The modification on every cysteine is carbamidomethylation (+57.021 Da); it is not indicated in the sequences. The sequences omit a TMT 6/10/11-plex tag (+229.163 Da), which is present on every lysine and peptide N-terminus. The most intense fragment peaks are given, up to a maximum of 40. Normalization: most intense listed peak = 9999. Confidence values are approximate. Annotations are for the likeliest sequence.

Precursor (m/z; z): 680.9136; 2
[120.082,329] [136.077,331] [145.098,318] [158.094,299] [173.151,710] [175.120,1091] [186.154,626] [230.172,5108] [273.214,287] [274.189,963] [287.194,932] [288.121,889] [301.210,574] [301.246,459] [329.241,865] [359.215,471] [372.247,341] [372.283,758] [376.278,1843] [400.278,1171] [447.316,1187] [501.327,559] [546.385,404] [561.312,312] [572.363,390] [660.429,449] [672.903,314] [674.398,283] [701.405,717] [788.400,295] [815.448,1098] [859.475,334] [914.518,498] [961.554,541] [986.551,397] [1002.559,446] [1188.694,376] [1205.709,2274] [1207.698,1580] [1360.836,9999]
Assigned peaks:
- 376.278: y1 +K
- 447.316: y2 +A
- 546.385: y3 +V
- 660.429: y4 +N
- 961.554: y7 +TAE
- 287.194: b1 +G
- 400.278: b2 +I
- 501.327: b3 +T
- 572.363: b4 +A
- 701.405: b5 +E
- 815.448: b6 +N
- 914.518: b7 +V
- 372.283: a2
- 1360.836: prec
- 230.172: tag ion
Putative peptide: GITAENVAK - confident
PTMs: only the fixed ones; Molecular formula: C54[13C]8H107N13[15N]2O18; Calculated monoisotopic mass: 1359.8128 Da; Precursor mass error: -0.1 ppm; Backbone bonds with an ion: 8 of 8; Source protein: Acetyl-CoA acetyltransferase (phaA, P14611); Location: 158-166; Cleavage: one end was not made by the enzyme; Order not fixed by the main ion series: none

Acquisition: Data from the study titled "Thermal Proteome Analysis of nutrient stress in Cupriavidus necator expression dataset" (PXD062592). Organism(s): Cupriavidus necator H16. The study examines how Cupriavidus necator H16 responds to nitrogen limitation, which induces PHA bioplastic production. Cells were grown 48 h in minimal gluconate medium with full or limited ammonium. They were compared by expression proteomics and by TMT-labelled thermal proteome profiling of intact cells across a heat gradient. Cells lysed in urea or heated over a 30–100 °C gradient then lysed; tryptic digestion, TMT-10plex labelling for thermal profiling; nano-LC C18, 300 min gradient; Q Exactive positive mode, top-12 DDA HCD; MaxQuant search. Sample conditions: strain: H16; material: cells. Proteolytic enzyme: trypsin. The peptides were measured on Q Exactive. Note that fragments of known charge are reported as if singly charged.